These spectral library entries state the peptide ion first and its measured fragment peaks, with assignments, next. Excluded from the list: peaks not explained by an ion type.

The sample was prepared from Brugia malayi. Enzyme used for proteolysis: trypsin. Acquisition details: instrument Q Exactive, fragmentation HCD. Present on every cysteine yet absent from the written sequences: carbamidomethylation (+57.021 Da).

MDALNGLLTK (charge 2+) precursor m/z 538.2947
mz:944.539 ab:407 "y9",
mz:829.512 ab:422 "y8",
mz:758.475 ab:249 "y7",
mz:645.392 ab:494 "y6",
mz:531.349 ab:188 "y5",
mz:361.244 ab:252 "y3",
mz:356.192 ab:91 "internal-ALNG",
mz:318.111 ab:516 "b3",
mz:285.155 ab:458 "internal-LNG",
mz:248.160 ab:358 "y2",
mz:247.074 ab:1000 "b2",
mz:228.134 ab:93 "internal-LN",
mz:219.079 ab:360 "a2",
mz:215.139 ab:168 "internal-LT",
mz:187.144 ab:198 "internal-LT-CO",
mz:185.128 ab:86 "internal-AL",
mz:172.071 ab:238 "internal-NG",
mz:157.133 ab:190 "internal-AL-CO",
mz:147.113 ab:315 "y1",
mz:130.086 ab:221 "y1-NH3",
mz:129.102 ab:354 "y1-H2O",
mz:104.053 ab:801 "immonium M"
Est. probability: 99%

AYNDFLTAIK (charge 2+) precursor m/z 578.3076
mz:921.504 ab:185 "y8",
mz:807.460 ab:51 "y7",
mz:692.433 ab:41 "y6",
mz:545.366 ab:47 "y5",
mz:432.281 ab:60 "y4",
mz:377.145 ab:63 "internal-NDF",
mz:260.197 ab:43 "y2",
mz:235.108 ab:95 "b2",
mz:230.077 ab:49 "internal-ND",
mz:207.113 ab:351 "a2",
mz:202.082 ab:40 "internal-ND-CO",
mz:147.113 ab:89 "y1",
mz:136.076 ab:1000 "immonium Y",
mz:130.086 ab:71 "y1-NH3",
mz:129.102 ab:90 "y1-H2O",
mz:120.081 ab:177 "immonium F"
Est. probability: 99%